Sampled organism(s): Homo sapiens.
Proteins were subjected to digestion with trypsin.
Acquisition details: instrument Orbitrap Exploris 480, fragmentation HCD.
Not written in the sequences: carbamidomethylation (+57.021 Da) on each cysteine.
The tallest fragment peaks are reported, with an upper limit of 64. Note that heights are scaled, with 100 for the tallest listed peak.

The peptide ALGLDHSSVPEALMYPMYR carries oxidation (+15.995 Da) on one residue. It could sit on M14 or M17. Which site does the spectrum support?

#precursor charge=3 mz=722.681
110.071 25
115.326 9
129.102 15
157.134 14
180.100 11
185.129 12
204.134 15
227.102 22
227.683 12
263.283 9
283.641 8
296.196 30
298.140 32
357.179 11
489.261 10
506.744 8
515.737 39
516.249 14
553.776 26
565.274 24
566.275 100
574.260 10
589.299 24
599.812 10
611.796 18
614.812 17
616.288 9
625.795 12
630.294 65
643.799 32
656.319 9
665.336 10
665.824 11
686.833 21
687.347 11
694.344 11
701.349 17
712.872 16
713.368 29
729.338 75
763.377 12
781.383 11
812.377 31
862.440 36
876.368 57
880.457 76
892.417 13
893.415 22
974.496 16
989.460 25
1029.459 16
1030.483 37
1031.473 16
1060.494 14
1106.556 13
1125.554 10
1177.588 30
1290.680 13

The site that agrees with y4++ at 283.641, y4 at 566.275 and y5 at 729.338 is M14 and not M17. ALGLDHSSVPEALM[+15.9949]YPMYR, with M14 as the site.

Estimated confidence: almost certain
Explained peaks:
566.275  y4
880.457  b9
729.338  y5
876.368  y6
862.440  b9-H2O
643.799  y10++
298.140  int(PEA)
812.377  y6-CH4SO
1177.588  b12
553.776  b11++
110.071  Imm-H
989.460  y7
589.299  b12++
227.102  int(PE)
611.796  y10-CH4SO++
701.349  precursor-CH4SO+++
1060.494  y8
157.134  a2
1290.680  b13
1106.556  b11
185.129  b2
763.377  b8-H2O
781.383  b8
694.344  b7
489.261  b10++
283.641  y4++